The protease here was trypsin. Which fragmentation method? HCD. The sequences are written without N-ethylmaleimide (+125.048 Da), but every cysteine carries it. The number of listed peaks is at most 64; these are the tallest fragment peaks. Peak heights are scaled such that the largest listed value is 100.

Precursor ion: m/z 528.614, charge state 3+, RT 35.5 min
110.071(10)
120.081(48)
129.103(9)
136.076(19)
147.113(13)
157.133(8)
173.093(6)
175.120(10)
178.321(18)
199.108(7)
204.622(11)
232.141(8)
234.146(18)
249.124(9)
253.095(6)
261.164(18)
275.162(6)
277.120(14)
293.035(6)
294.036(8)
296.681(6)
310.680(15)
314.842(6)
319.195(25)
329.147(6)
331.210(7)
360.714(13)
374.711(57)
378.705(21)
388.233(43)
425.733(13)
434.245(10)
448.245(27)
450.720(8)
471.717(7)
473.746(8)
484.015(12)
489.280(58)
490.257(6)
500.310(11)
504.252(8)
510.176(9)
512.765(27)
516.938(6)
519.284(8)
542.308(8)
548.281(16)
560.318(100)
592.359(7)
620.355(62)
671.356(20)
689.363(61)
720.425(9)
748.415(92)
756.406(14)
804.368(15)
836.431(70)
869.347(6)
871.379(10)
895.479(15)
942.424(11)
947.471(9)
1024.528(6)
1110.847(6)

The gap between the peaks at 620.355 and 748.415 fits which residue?
That is a gap of 128.060, so it matches glutamine (Q) (residue mass 128.059).

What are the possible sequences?
PRTPPAQFEATGVGR (secure)

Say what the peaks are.
120.081: immonium F
173.093: internal-AT
175.120: y1
199.108: internal-TP
232.141: y2
249.124: internal-FE-CO
275.162: b5^2+
277.120: internal-FE
310.680: b6^2+
331.210: y3
374.711: b7^2+
388.233: y4
448.245: b8^2+
473.746: y9-H2O^2+
489.280: y5
504.252: b9-NH3^2+
512.765: b9^2+
542.308: y6-H2O
548.281: b10^2+
560.318: y6
592.359: a6
620.355: b6
671.356: y7-H2O
689.363: y7
748.415: b7
836.431: y8
895.479: b8
947.471: y9-NH3
1024.528: b9

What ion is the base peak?
Ion: y6. m/z: 560.318. Corresponds to the last 6 residues (ATGVGR), charge 1+.

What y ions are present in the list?
y1, y2, y3, y4, y5, y6, y7 and y8.